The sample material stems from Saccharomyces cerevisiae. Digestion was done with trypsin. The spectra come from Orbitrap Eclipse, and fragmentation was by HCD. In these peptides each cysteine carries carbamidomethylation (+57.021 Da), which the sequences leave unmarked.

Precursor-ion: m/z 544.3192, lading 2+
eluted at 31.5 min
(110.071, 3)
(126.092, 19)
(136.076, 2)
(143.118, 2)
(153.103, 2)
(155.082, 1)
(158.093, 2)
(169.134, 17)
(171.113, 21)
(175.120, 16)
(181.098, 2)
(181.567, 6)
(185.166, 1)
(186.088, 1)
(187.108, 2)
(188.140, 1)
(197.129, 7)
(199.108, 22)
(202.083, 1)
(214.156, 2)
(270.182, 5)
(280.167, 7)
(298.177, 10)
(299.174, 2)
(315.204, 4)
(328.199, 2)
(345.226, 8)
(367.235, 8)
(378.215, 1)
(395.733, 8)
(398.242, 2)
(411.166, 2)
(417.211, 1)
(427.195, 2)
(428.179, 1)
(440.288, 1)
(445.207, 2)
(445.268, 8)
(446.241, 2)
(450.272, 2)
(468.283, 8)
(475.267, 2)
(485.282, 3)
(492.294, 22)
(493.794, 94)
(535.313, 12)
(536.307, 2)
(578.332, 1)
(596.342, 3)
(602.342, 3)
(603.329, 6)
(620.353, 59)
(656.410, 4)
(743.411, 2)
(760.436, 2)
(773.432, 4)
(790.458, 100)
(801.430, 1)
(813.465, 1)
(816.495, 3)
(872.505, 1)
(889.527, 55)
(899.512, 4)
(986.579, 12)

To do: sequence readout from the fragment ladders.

The precursor sits at m/z 544.3192 with charge 2+, so the neutral mass is 1086.624 Da.

y ions, from the C-terminus, starting at water plus a proton (19.018):
y1 175.120: +156.102 = R
y(n) 345.226: +170.106 = perhaps A + V, or G + L/I (order unknown)
y(n) 492.294: +147.068 = F
y(n) 620.353: +128.059 = Q
y(n) 790.458: +170.105 = perhaps A + V, or G + L/I (order unknown)
y(n) 889.527: +99.069 = V
y(n) 986.579: +97.052 = P
From the last y ion to the whole peptide (MH+): 101.05 = T

b ladder from the N-terminus, baseline proton = 1.007:
b2 199.108: +198.101 = perhaps P + T (order unknown)
b3 298.177: +99.069 = V
b(n) 468.283: +170.106 = perhaps A + V, or G + L/I (order unknown)
b(n) 596.342: +128.059 = Q
b(n) 743.411: +147.069 = F
Last b -> MH+ - H2O (whole peptide): 326.21 = a gap that this step does not resolve

Reading, N- to C-terminus: TPV[gap 170.106]QF[gap 170.106]R (unresolved stretches are given as masses).

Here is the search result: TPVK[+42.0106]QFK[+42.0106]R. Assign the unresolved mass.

The gap of 170.106 is K[+42.0106], calculated 170.106.
The gap of 170.106 is K[+42.0106], calculated 170.106.
Its calculated mass is 1086.619 Da, and the precursor gives 1086.624.

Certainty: 90%
Annotated peaks: 175.120 (y1), 345.226 (y2), 492.294 (y3), 620.353 (y4), 790.458 (y5), 395.733 (y5 2+), 889.527 (y6), 445.268 (y6 2+), 986.579 (y7), 493.794 (y7 2+), 199.108 (b2), 298.177 (b3), 468.283 (b4), 596.342 (b5), 743.411 (b6), 158.093 (y1-NH3), 328.199 (y2-NH3), 475.267 (y3-NH3), 602.342 (y4-H2O), 603.329 (y4-NH3), 773.432 (y5-NH3), 872.505 (y6-NH3), 485.282 (y7-NH3 2+), 181.098 (b2-H2O), 280.167 (b3-H2O), 450.272 (b4-H2O), 578.332 (b5-H2O), 171.113 (a2), 270.182 (a3), 440.288 (a4), 535.313 (parent-H2O 2+), 169.134 (PV-CO internal), 197.129 (PV internal), 299.174 (K[+42.0106]Q internal), 367.235 (PVK[+42.0106] internal), 398.242 (VK[+42.0106]Q internal), 446.241 (K[+42.0106]QF internal), 126.092 (Imm-K(ac)-NH3), 143.118 (Imm-K(ac))